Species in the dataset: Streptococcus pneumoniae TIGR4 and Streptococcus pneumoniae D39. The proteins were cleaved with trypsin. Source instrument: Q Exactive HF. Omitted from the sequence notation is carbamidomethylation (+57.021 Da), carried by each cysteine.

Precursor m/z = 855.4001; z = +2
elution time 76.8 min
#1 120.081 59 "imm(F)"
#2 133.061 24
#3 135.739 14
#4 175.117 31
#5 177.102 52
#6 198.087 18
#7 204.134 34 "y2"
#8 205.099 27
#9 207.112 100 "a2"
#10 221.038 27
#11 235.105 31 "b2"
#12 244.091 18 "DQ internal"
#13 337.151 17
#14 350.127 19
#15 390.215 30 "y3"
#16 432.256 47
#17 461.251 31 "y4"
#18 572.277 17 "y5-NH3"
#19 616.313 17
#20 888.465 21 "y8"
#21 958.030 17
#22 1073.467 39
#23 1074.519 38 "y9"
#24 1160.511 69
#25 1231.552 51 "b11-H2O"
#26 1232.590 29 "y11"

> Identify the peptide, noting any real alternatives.
SFDQSAWEGLQAWGK - 99%